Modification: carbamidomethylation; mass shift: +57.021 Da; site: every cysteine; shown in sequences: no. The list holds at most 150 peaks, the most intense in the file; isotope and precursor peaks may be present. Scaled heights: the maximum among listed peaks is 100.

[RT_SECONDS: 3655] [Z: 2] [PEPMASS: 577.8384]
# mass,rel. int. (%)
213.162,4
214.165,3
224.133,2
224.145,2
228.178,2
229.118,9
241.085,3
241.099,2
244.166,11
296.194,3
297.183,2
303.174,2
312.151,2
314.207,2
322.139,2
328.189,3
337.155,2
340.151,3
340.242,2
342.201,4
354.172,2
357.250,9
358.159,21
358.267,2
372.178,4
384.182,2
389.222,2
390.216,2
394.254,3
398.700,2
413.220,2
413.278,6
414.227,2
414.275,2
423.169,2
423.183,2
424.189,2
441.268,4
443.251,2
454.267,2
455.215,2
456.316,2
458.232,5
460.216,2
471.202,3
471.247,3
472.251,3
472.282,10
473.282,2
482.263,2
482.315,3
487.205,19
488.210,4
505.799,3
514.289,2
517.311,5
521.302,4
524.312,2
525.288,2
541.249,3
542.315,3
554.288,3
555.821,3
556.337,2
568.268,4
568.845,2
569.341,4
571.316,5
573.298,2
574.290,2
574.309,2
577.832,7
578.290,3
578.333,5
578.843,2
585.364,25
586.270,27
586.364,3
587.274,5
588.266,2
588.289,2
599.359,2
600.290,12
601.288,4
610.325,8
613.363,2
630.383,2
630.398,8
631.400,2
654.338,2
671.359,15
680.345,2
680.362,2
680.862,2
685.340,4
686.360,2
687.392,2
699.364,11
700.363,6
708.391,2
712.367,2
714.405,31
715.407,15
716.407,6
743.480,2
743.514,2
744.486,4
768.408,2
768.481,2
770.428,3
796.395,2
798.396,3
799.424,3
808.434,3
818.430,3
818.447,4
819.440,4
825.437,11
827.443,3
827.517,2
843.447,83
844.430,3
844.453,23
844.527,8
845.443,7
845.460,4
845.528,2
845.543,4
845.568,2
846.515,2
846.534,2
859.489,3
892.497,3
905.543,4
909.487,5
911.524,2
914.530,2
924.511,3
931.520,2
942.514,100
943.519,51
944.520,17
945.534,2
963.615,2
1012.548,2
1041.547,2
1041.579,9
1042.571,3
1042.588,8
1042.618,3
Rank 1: LVVEELDIPK
Certainty: near certain
Molecular formula: C53H91N11O17 | Monoisotopic mass: 1153.6594 Da | Intensity explained: 58% | Cleavages seen: 8 of 9
What each peak is: b2 213.162; int(VE) 229.118; y2 244.166; int(VVE) 328.189; int(VEE-H2O) 340.151; int(LDI) 342.201; y3 357.250; int(VEE) 358.159; int(EEL) 372.178; y7-H2O(2+) 413.220; a4 413.278; b4 441.268; y4-H2O 454.267; int(VEEL) 471.247; y4 472.282; y4 13C 473.282; int(EELD) 487.205; int(EELD) 13C 488.210; y9(2+) 521.302; y5 585.364; y5 13C 586.364; y6 714.405; y6 13C 715.407; y6 13C2 716.407; y7-H2O 825.437; y7 843.447; y7 13C 844.453; y7 13C2 845.460; b8 911.524; y8-H2O 924.511; y8 942.514; y8 13C 943.519; y8 13C2 944.520; y9 1041.579; y9 13C 1042.588

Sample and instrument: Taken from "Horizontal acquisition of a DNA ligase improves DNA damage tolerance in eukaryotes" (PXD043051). The sample analysed here came from Adineta vaga. Sample details: material: whole animal soluble protein extract. Proteins were cut into peptides with trypsin. Source instrument: timsTOF Pro.